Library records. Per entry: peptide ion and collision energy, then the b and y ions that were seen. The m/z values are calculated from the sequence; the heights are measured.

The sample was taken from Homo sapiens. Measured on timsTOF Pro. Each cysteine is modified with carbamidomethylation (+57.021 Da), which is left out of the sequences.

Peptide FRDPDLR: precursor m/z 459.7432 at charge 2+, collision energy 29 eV
288.20 : 100 = y2
304.18 : 25 = b2
419.20 : 48 = b3
500.28 : 33 = y4
516.26 : 13 = b4
615.31 : 14 = y5
631.28 : 80 = b5
771.41 : 21 = y6

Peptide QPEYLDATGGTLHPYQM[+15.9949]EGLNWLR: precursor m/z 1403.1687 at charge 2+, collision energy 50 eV
474.28 : 18 = y3
588.33 : 100 = y4
631.31 : 45 = b5
701.41 : 35 = y5
746.34 : 66 = b6
758.43 : 18 = y6
887.47 : 73 = y7

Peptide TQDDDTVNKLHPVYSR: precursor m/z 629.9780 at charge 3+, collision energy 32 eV
230.11 : 52 = b2
311.17 : 39 = y5(2+)
345.14 : 44 = b3
425.21 : 32 = y3
460.17 : 36 = b4
524.28 : 11 = y4
557.31 : 43 = y9(2+)
575.19 : 44 = b5
606.85 : 30 = y10(2+)
621.34 : 100 = y5
634.30 : 13 = b11(2+)
657.37 : 42 = y11(2+)
714.88 : 18 = y12(2+)
758.39 : 18 = y6
772.40 : 20 = y13(2+)
775.31 : 19 = b7
829.91 : 51 = y14(2+)
871.48 : 27 = y7
893.94 : 12 = y15(2+)
999.57 : 47 = y8
1113.62 : 13 = y9
1130.53 : 21 = b10
1313.73 : 5 = y11

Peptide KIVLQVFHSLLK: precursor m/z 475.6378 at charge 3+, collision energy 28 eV
260.20 : 41 = y2
299.19 : 35 = y5(2+)
373.28 : 49 = y3
454.34 : 31 = b4
460.31 : 100 = y4
483.30 : 26 = b8(2+)
486.29 : 21 = y8(2+)
526.82 : 31 = b9(2+)
542.83 : 35 = y9(2+)
582.40 : 36 = b5
592.36 : 28 = y10(2+)
597.37 : 67 = y5
681.47 : 35 = b6
744.44 : 28 = y6
828.53 : 45 = b7
843.51 : 21 = y7
971.57 : 28 = y8
1084.65 : 20 = y9

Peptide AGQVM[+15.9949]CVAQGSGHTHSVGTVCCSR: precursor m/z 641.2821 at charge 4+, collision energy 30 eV
257.12 : 23 = b3
262.15 : 26 = y2
341.14 : 36 = y5(2+)
356.19 : 23 = b4
422.18 : 36 = y3
503.23 : 5 = b5
582.21 : 100 = y4
663.26 : 24 = b6
681.28 : 25 = y5
700.81 : 23 = y12(2+)
729.32 : 33 = y13(2+)
762.33 : 30 = b7
769.34 : 32 = b15(2+)
772.84 : 33 = y14(2+)
782.33 : 21 = y6
801.35 : 87 = y15(2+)
833.36 : 33 = b8
839.35 : 60 = y7
865.38 : 33 = y16(2+)
900.90 : 27 = y17(2+)
938.42 : 4 = y8
950.43 : 28 = y18(2+)
961.42 : 18 = b9
1025.45 : 5 = y9
1030.45 : 23 = y19(2+)
1103.96 : 25 = y20(2+)
1263.56 : 19 = y11

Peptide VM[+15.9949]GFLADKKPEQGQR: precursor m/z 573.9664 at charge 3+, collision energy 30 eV
304.13 : 28 = b3
357.68 : 59 = y6(2+)
360.20 : 37 = y3
421.73 : 26 = y7(2+)
451.20 : 33 = b4
488.26 : 26 = y4
503.77 : 12 = b9(2+)
543.29 : 53 = y9(2+)
564.29 : 8 = b5
578.81 : 26 = y10(2+)
617.30 : 38 = y5
635.35 : 38 = y11(2+)
708.88 : 40 = y12(2+)
714.35 : 100 = y6
737.39 : 41 = y13(2+)
750.35 : 22 = b7
810.91 : 44 = y14(2+)
842.45 : 34 = y7
970.54 : 23 = y8
1085.57 : 6 = y9
1156.61 : 6 = y10

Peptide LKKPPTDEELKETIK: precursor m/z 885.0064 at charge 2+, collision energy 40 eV
242.19 : 79 = b2
370.28 : 61 = b3
467.33 : 77 = b4
490.29 : 100 = y4
618.38 : 79 = y5
780.46 : 25 = b7
860.51 : 96 = y7
1038.55 : 44 = b9
1399.73 : 49 = y12